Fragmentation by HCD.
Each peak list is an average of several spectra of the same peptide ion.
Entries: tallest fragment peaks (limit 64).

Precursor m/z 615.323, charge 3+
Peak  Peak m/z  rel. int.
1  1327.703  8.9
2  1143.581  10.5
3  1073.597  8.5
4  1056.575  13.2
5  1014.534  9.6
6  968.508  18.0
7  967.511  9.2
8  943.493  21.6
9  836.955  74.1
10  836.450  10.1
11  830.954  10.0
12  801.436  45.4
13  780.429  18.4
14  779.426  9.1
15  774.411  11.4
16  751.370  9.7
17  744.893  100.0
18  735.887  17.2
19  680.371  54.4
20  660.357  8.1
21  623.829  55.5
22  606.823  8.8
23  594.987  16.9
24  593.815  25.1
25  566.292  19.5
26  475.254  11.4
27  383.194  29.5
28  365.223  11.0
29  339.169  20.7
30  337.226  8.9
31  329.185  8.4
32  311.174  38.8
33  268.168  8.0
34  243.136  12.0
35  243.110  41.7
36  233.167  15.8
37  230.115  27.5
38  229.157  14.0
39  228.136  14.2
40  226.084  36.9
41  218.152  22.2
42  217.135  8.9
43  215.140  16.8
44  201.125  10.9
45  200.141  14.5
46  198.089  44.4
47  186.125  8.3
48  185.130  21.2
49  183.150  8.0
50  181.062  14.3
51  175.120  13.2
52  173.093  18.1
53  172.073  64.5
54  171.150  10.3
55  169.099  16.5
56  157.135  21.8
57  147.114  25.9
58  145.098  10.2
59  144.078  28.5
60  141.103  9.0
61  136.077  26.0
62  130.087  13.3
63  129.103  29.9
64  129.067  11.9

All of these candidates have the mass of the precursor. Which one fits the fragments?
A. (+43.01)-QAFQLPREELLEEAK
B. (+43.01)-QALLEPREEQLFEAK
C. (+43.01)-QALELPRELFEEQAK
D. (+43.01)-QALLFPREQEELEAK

Answer: C, (+43.01)-QALELPRELFEEQAK. The counts of b and y ions that match are 6 for A, 8 for B, 11 for C and 8 for D.

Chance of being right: 99%
Labelled peaks:
mz,ion
147.11,y1
218.15,y2
475.25,y4
751.37,y6
623.83,y10^2+
680.37,y11^2+
744.89,y12^2+
801.44,y13^2+
836.96,y14^2+
172.07,b1
243.11,b2
129.10,y1-H2O
130.09,y1-NH3
200.14,y2-H2O
201.13,y2-NH3
329.19,y3-NH3
566.29,y9-H2O^2+
735.89,y12-H2O^2+
226.08,b2-NH3
339.17,b3-NH3
144.08,a1
157.14,internal AL-CO
185.13,internal AL
215.14,internal LE-CO
243.14,internal LE